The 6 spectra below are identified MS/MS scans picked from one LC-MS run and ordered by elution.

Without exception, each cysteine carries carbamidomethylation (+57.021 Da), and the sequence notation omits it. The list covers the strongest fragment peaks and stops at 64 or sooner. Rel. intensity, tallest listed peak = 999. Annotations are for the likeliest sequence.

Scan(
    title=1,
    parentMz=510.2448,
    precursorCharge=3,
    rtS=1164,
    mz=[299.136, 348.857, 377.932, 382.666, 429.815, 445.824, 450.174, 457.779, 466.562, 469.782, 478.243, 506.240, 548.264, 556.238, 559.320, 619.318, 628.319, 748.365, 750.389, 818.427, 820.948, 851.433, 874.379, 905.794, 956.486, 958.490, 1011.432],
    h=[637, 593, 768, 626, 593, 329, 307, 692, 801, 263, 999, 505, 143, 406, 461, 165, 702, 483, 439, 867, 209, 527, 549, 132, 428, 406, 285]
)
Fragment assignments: b9-H2O^2 at 382.67 | y8^2 at 478.24 | y4 at 506.24 | y10-H2O^2 at 548.26 | b7-H2O at 556.24 | y5 at 619.32 | y12^2 at 628.32 | y7 at 818.43
Peptide matches:
1. DGTAASAHAQLMEAR (fairly high, 90%)
Calculated monoisotopic mass: 1527.7100 Da
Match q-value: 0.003
Measured neutral mass: 1527.713 Da
Residues whose order the peaks leave open: D1-T3, A4-A7, A9-Q10, M12-R15

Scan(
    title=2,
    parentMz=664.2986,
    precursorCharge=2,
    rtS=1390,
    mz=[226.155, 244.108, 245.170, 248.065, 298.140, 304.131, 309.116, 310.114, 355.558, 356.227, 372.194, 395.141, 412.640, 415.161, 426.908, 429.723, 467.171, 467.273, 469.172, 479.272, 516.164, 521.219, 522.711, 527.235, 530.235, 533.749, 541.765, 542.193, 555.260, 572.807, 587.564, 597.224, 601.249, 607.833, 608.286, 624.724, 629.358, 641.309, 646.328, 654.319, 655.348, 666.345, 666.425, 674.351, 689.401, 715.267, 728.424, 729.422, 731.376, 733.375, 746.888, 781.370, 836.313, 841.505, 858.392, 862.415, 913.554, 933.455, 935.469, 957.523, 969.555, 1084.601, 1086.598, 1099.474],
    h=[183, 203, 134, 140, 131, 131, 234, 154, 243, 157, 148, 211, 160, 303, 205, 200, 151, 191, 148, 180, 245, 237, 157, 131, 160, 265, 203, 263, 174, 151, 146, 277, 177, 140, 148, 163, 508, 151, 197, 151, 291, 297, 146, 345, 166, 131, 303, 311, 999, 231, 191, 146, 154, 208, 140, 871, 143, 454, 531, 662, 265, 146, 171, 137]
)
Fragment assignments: b3 at 395.14 | b5 at 597.22 | y7 at 674.35 | y8 at 731.38 | y9 at 862.42 | y10 at 933.46
Peptide matches:
1. SCFAMGQSAGGVR (fairly high, 90%)
Calculated monoisotopic mass: 1326.5809 Da
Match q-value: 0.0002
Measured neutral mass: 1326.583 Da
Residues whose order the peaks leave open: S1-F3, Q7-R13

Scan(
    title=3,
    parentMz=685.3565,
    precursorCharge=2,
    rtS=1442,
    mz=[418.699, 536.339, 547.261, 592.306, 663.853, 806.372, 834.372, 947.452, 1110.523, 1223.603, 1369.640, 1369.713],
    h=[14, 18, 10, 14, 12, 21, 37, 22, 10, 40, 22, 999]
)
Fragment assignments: y4 at 536.34 | b9-NH3^2 at 547.26 | a7 at 806.37 | b7 at 834.37 | b8 at 947.45 | b9 at 1110.52 | b10 at 1223.60 | precursor at 1369.71
Peptide matches:
1. FREQGSEIYLK (fairly high, 90%)
Calculated monoisotopic mass: 1368.7038 Da
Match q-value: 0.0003
Measured neutral mass: 1368.698 Da
Residues whose order the peaks leave open: F1-E7

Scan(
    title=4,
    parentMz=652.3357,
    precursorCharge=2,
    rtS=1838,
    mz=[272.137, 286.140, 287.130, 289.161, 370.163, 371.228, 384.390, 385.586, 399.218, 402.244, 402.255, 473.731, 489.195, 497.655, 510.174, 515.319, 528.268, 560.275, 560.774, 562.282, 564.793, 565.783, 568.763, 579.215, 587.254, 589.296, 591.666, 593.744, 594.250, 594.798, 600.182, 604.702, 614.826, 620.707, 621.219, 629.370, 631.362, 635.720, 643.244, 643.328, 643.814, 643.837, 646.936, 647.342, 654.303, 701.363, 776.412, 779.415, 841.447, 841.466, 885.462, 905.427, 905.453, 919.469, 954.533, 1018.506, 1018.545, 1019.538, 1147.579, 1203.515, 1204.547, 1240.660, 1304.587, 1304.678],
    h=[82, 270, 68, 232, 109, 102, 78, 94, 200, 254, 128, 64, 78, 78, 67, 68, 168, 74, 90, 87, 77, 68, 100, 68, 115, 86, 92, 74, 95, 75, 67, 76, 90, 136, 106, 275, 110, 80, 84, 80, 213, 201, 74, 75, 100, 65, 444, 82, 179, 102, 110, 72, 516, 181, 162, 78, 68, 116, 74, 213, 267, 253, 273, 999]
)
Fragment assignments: y2-NH3 at 272.14 | b3 at 286.14 | y2 at 289.16 | a4 at 371.23 | b4 at 399.22 | y3 at 402.24 | b5 at 528.27 | y9-NH3^2 at 565.78 | y5 at 629.37 | precursor-H2O^2 at 643.33 | precursor-NH3^2 at 643.81 | y6 at 776.41 | y7-CH4SO at 841.45 | y7 at 905.45 | y8-CH4SO at 954.53 | y8 at 1018.55 | y9 at 1147.58
Peptide matches:
1. VGELEM(ox)NLINR (high, 99%)
Calculated monoisotopic mass: 1302.6602 Da
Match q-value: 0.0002
Measured neutral mass: 1302.657 Da
Residues whose order the peaks leave open: V1-G2, N7-L8, N10-R11

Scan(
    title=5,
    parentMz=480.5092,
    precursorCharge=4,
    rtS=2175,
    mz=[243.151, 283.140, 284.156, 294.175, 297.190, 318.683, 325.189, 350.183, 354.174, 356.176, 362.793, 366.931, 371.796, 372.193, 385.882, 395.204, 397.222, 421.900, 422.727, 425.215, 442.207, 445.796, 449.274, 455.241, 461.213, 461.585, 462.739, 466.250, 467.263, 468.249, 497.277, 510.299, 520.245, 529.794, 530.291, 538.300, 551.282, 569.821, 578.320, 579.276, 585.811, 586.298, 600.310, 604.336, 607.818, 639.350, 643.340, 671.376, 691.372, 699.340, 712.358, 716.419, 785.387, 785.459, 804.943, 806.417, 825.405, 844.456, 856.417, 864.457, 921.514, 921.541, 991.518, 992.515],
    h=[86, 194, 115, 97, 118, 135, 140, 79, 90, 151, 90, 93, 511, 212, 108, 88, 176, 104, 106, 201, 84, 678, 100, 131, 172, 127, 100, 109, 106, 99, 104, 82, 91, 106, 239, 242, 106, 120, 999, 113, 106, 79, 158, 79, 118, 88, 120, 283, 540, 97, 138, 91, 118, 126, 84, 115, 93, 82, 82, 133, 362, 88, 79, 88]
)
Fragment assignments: internal-APGG at 283.14 | internal-PGGL at 325.19 | b5-H2O at 350.18 | y9^3 at 385.88 | a6 at 397.22 | b6 at 425.22 | internal-PEPH at 461.21 | y8^2 at 529.79 | b7 at 538.30 | internal-PGGLPE at 551.28 | y9^2 at 578.32 | y5 at 671.38 | y11^2 at 691.37 | y15-H2O^2 at 844.46 | y7 at 921.51
Peptide matches:
1. AAAPGGLPEPHHLYITFK (fairly high, 90%)
Calculated monoisotopic mass: 1918.0101 Da
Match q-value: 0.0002
Measured neutral mass: 1918.008 Da
Residues whose order the peaks leave open: A1-G6, P8-E9, H12-L13, Y14-K18

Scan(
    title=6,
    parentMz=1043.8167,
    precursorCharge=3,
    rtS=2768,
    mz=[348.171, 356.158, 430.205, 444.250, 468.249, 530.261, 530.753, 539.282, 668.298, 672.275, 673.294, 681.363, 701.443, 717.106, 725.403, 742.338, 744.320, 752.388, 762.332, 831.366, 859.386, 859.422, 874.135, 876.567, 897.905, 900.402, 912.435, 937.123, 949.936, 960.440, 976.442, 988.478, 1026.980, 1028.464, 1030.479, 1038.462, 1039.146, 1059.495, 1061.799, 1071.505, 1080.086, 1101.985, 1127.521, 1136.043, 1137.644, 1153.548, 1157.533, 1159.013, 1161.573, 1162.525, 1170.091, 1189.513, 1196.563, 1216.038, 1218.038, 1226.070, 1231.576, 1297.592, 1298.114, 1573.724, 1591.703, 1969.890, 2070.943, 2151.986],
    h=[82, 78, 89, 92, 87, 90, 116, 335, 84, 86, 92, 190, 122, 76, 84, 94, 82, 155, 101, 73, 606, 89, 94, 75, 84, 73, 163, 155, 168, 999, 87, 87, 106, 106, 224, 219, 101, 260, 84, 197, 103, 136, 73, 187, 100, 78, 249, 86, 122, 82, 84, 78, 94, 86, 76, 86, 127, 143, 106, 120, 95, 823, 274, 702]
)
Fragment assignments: y9^2 at 430.21 | b5 at 468.25 | y11^2 at 530.26 | b6 at 539.28 | b8 at 681.36 | y8-H2O at 744.32 | b9 at 752.39 | y8 at 762.33 | y9 at 859.39 | b10 at 912.44 | y10 at 960.44 | y21^2 at 1030.48 | y11 at 1059.50 | b13 at 1157.53 | y24^2 at 1189.51 | y25-H2O^2 at 1216.04 | y13 at 1231.58 | b21 at 1969.89 | b22 at 2070.94 | b23-H2O at 2151.99
Peptide matches:
1. DAPALAAAACSASPMWAANAATVTPSADAADGR (fairly high, 90%)
Calculated monoisotopic mass: 3128.4291 Da
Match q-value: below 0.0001
Measured neutral mass: 3128.428 Da
Residues whose order the peaks leave open: D1-L5, S11-A12, P14-A20, S26-R33

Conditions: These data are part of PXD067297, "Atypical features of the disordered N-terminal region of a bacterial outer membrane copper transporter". The sample was sourced from Caulobacter vibrioides NA1000. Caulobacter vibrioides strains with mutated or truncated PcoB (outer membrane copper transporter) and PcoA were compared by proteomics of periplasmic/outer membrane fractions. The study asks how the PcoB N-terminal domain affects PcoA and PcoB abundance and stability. Recorded for this sample: strain: NA1000; medium: PYE. Proteins were proteolysed with trypsin. MS/MS acquired on timsTOF Pro.